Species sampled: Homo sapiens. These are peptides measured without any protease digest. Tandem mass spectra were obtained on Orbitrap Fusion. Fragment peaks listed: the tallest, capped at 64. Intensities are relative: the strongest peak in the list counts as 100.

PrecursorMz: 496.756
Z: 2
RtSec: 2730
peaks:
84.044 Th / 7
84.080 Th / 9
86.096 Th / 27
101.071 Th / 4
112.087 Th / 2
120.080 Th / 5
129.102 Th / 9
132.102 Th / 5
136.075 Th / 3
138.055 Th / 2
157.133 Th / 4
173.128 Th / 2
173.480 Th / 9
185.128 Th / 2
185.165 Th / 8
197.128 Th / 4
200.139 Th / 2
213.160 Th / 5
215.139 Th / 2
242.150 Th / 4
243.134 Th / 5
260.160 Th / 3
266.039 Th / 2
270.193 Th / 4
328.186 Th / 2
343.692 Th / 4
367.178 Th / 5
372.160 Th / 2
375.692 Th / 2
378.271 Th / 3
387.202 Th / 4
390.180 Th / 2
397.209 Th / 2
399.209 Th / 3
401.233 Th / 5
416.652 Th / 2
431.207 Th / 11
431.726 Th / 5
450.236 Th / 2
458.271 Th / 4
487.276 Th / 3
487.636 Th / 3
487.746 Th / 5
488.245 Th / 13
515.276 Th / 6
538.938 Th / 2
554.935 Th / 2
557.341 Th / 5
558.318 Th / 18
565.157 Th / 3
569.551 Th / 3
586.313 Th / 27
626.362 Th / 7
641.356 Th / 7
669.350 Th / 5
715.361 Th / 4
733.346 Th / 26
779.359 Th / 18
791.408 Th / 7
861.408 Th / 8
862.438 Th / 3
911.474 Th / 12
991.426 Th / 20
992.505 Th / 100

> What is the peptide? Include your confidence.
RLMGGAM[Oxidation]QL
Reliability: firm

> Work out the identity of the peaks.
84.044 = Q-NH3 immonium, 86.096 = L/I immonium, 101.071 = Q immonium, 112.087 = R-NH3 immonium, 132.102 = y1, 242.150 = y2-H2O, 243.134 = y2-NH3, 260.160 = y2, 270.193 = b2, 367.178 = b7++, 401.233 = b3, 431.207 = b8++, 487.746 = p-H2O++, 488.245 = p-NH3++, 515.276 = b5, 558.318 = a6, 586.313 = b6, 669.350 = b7-CH4SO, 733.346 = b7, 861.408 = b8, 992.505 = p